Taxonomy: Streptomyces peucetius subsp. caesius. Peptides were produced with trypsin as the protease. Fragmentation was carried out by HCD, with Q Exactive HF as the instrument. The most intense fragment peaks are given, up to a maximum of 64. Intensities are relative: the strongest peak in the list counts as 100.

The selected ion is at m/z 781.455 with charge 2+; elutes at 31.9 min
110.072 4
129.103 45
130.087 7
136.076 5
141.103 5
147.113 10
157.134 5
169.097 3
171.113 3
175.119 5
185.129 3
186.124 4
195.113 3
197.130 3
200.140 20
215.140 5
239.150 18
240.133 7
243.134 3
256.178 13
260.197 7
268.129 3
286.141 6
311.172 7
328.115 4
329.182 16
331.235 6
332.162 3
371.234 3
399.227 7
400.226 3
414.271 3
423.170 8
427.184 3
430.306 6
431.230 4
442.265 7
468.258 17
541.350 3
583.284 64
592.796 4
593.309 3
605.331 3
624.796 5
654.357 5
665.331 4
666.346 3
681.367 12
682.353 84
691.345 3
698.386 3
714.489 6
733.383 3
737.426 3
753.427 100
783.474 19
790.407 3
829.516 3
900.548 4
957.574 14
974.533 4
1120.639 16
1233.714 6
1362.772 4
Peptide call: AKEIYGADK[Carbamidomethyl]VVALK
Confidence in the match: 75%
Other candidates: none
Neutral mass: 1560.895 Da
Labelled peaks: 147.113 [y1]; 260.197 [y2]; 331.235 [y3]; 430.306 [y4]; 714.489 [y6]; 829.516 [y7]; 900.548 [y8]; 957.574 [y9]; 1120.639 [y10]; 1233.714 [y11]; 1362.772 [y12]; 200.140 [b2]; 329.182 [b3]; 442.265 [b4]; 605.331 [b5]; 733.383 [b7]; 129.103 [y1-H2O]; 130.087 [y1-NH3]; 737.426 [y13-NH3++]; 311.172 [b3-H2O]; 414.271 [a4]; 136.076 [Y immonium]